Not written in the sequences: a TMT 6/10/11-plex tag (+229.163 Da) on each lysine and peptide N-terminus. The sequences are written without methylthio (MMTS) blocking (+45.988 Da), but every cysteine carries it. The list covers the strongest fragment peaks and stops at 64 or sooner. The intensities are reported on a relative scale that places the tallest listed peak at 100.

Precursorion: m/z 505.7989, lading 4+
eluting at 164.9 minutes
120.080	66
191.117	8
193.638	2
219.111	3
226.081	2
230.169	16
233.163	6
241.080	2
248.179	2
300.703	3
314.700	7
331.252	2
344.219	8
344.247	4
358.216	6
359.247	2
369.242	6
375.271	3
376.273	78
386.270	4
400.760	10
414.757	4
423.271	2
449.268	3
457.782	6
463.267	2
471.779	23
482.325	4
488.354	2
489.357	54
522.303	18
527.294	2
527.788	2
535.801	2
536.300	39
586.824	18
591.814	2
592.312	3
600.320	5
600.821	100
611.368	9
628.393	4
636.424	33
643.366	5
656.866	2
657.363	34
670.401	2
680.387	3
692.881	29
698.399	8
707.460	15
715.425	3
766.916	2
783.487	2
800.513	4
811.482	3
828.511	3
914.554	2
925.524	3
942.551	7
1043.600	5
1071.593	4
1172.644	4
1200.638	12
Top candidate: RIESLNEEIAFLK
Certainty: 0.99
PTMs: only the fixed ones; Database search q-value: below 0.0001; Measured neutral mass: 2019.166 Da; Order not fixed by the main ion series: I2-E3
Fragment matches:
376.273 → y1
489.357 → y2
636.424 → y3
707.460 → y4
386.270 → b1
193.638 → b1(2+)
628.393 → b3
314.700 → b3(2+)
715.425 → b4
358.216 → b4(2+)
828.511 → b5
414.757 → b5(2+)
942.551 → b6
471.779 → b6(2+)
1071.593 → b7
536.300 → b7(2+)
1200.638 → b8
600.821 → b8(2+)
657.363 → b9(2+)
692.881 → b10(2+)
359.247 → y1-NH3
482.325 → b2-NH3
611.368 → b3-NH3
698.399 → b4-NH3
811.482 → b5-NH3
925.524 → b6-NH3
463.267 → b6-NH3(2+)
527.294 → b7-H2O(2+)
527.788 → b7-NH3(2+)
591.814 → b8-H2O(2+)
592.312 → b8-NH3(2+)
800.513 → a5
914.554 → a6
1043.600 → a7
1172.644 → a8
191.117 → internal AF-CO
219.111 → internal AF
120.080 → imm. F
230.169 → tag ion

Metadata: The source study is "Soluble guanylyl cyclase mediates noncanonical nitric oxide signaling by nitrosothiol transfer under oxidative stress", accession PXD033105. The study covers Mus musculus and Rattus norvegicus. Proteins were subjected to digestion with trypsin. MS/MS acquired on Q Exactive HF.